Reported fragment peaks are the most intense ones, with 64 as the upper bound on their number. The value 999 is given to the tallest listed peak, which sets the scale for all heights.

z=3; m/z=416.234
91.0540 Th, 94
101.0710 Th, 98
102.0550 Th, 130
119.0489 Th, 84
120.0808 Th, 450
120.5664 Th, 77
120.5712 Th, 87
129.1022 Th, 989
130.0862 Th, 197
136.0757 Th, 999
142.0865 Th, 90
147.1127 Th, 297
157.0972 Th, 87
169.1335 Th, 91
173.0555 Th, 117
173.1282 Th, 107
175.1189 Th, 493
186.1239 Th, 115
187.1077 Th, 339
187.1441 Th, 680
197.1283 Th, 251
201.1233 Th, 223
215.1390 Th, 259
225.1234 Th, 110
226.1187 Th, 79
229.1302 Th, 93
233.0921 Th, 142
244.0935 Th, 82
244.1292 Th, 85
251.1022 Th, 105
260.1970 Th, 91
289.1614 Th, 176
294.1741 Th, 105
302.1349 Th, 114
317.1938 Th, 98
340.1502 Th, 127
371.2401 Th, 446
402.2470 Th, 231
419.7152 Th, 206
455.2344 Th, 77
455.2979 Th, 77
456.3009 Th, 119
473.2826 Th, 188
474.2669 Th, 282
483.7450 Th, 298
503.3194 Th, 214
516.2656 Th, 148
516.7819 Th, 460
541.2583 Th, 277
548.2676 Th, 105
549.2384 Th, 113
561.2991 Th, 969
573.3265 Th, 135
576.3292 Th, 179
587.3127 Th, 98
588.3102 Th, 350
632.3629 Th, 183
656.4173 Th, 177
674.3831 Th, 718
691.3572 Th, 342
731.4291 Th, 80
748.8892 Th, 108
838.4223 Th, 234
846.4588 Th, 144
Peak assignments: 147.11 y1, 260.20 y2, 503.32 y4, 632.36 y5, 731.43 y6, 846.46 y7, 516.78 y8²⁺, 573.33 y9²⁺, 215.14 b2, 201.12 b3²⁺, 516.27 b4, 129.10 y1-H2O, 130.09 y1-NH3, 197.13 b2-H2O, 187.14 a2, 102.06 imm. E
Peptide call: TLK(cm)DVEDKIK (75%)
Measured neutral mass: 1245.680 Da

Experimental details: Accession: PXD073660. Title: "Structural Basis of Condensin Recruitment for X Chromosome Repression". Material from Caenorhabditis elegans was analysed. Recombinant proteins cross-linked with 0.5 mM BS3, cross-linked bands excised from SDS-PAGE, in-gel trypsin digest; Vanquish Neo with 50 cm µPAC Neo column, 60 min gradient; Orbitrap Ascend DDA, stepped HCD. Sample conditions: treatment: BS3 cross-linking; dose: 0.5 mM BS3; extract: in-gel trypsin digest of cross-linked bands. Proteolysis was carried out with trypsin. The experiment used Orbitrap Ascend as its mass spectrometer.